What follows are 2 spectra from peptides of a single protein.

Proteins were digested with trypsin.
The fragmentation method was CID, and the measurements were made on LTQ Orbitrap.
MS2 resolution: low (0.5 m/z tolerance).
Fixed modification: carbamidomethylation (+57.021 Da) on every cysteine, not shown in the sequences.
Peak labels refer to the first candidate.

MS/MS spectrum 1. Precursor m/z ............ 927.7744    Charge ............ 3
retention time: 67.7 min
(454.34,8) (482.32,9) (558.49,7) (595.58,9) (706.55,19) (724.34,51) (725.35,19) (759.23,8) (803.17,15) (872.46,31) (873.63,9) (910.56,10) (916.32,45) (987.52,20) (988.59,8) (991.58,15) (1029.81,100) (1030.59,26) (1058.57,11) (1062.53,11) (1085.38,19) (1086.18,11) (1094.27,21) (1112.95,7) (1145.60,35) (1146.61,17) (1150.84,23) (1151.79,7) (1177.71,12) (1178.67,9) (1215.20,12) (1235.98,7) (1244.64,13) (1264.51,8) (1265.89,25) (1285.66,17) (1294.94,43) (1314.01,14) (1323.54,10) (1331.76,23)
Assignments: 558.49 [y4], 872.46 [y7], 987.52 [y8], 1058.57 [y9], 1145.60 [y10], 1244.64 [y11], 1331.76 [y12], 759.23 [y13 2+], 803.17 [y14 2+], 1029.81 [y19 2+], 1094.27 [y20 2+], 1150.84 [y21 2+], 1215.20 [y22 2+], 1265.89 [y23 2+], 482.32 [b5], 724.34 [b7], 991.58 [b10], 1062.53 [b11], 1177.71 [b12], 1264.51 [b13], 1112.95 [b22 2+], 454.34 [a5], 725.35 [b7 isotope], 873.63 [y7 isotope], 988.59 [y8 isotope], 1146.61 [y10 isotope], 1178.67 [b12 isotope]
Best hit: HGGTEIEPGLADSWSVSADGKEYTFK [high]

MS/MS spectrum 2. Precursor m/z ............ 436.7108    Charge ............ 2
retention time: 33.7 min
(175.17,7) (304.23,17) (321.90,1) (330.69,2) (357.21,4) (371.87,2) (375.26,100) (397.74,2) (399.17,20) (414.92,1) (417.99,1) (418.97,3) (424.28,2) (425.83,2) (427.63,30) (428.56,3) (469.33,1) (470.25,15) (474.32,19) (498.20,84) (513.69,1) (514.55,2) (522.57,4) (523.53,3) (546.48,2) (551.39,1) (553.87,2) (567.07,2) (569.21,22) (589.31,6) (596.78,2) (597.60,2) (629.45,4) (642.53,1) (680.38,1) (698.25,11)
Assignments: 175.17 [y1], 304.23 [y2], 375.26 [y3], 474.32 [y4], 589.31 [y5], 399.17 [b4], 498.20 [b5], 569.21 [b6], 698.25 [b7], 357.21 [y3-H2O], 470.25 [a5], 427.63 [precursor-H2O 2+]
Best hit: [Gln->pyro-Glu]-QTADVAER [high]

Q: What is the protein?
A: DppA protein (dppA, Q9AE45, Rhizobium leguminosarum).

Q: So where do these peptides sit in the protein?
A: HGGTEIEPGLADSWSVSADGKEYTFK (64-89), QTADVAER (471-478).

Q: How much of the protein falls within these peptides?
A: The sequence coverage is 34 of 531 residues, equal to 6%.